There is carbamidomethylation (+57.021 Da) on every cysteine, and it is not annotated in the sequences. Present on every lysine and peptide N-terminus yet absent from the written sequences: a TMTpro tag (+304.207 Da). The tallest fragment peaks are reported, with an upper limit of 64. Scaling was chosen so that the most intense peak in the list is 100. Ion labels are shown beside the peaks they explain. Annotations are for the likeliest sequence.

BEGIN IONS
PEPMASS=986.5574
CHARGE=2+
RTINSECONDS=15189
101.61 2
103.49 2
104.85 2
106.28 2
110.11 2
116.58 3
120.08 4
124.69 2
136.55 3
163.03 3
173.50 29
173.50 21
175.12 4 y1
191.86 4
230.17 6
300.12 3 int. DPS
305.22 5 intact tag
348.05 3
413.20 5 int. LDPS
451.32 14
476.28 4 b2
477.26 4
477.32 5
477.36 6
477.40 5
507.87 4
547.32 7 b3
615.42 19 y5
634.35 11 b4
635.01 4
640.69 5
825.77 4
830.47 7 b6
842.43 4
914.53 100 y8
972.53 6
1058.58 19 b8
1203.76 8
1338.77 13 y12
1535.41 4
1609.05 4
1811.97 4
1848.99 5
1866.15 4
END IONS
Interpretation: GNASPVLDPSDLILTR, 0.90
Mods: only the fixed ones | Chemical formula: C80[13C]7H147N21[15N]2O28 | Mass error: +2.1 ppm | Bond coverage: 7 of 15 | Protein match: GPN-loop GTPase 1 (Gpn1, Q8VCE2) | Organism: Mus musculus | Neutral mass: 1971.100 Da | Order taken from the database: G1-N2, P5-V6, L7-D8, P9-D11, L12-T15

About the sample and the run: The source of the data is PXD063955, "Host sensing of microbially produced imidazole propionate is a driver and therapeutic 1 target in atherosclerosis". The sample was obtained from Mus musculus. Cleavage enzyme: trypsin. Setup: Orbitrap Fusion, HCD.